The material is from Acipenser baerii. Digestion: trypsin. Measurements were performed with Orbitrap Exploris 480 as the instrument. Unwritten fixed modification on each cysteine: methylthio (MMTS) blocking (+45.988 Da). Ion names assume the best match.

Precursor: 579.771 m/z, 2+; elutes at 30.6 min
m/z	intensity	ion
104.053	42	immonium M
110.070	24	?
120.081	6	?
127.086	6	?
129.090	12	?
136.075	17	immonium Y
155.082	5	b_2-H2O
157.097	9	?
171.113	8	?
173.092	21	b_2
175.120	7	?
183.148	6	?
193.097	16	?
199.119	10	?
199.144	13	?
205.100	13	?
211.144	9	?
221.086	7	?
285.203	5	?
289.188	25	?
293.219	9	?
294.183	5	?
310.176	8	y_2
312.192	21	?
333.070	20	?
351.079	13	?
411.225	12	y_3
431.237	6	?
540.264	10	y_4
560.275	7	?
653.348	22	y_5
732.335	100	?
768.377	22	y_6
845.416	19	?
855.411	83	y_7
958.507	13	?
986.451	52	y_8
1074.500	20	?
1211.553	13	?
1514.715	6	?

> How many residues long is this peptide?
10 amino acid residues.

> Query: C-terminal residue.
K, lysine.

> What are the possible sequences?
ATMSDLETYK
Certainty: confident

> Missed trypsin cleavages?
Zero.

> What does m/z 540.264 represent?
The identity of the m/z 540.264 peak is y_4: the last 4 residues (ETYK), charge 1+.

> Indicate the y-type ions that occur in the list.
y2, y3, y4, y5, y6, y7 and y8.

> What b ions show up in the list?
b2.